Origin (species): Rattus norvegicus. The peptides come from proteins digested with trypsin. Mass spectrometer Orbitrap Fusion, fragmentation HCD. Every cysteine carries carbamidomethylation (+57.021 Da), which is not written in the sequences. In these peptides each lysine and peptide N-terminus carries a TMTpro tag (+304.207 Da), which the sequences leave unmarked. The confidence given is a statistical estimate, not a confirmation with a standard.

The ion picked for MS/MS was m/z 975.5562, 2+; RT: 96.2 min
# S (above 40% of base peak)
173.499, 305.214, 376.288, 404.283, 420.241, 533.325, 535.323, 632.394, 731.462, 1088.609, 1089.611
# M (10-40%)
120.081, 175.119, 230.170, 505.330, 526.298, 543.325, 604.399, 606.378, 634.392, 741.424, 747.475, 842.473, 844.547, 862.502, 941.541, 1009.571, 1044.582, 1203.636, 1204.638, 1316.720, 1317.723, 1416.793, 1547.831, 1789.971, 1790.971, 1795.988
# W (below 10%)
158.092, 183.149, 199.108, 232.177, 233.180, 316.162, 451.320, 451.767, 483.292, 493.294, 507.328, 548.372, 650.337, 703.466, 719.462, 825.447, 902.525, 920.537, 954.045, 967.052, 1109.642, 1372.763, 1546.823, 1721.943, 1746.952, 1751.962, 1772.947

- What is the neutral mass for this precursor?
  Computed: 1949.098 Da. Method: (m/z − 1.00728) × 2.

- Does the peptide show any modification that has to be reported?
  Modifications to report: none.

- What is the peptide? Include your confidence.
  VMVLDFVTPTPLGTR
Assignment confidence: 99%
Could also be: none

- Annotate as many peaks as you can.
  - 175.119: y1
- 543.325: y5
- 741.424: y7
- 842.473: y8
- 941.541: y9
- 1088.609: y10
- 1203.636: y11
- 1316.720: y12
- 1546.823: y14
- 404.283: b1
- 535.323: b2
- 634.392: b3
- 747.475: b4
- 862.502: b5
- 1009.571: b6
- 158.092: y1-NH3
- 316.162: y3-NH3
- 526.298: y5-NH3
- 825.447: y8-NH3
- 376.288: a1
- 507.328: a2
- 120.081: F immonium
- 305.214: intact tag
- 1204.638: y11 isotope
- 1317.723: y12 isotope

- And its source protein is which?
  Thioredoxin reductase 1, cytoplasmic (Txnrd1, O89049), residues 38 to 52.

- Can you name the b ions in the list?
  b1, b2, b3, b4, b5 and b6.

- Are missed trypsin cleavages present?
  None were missed.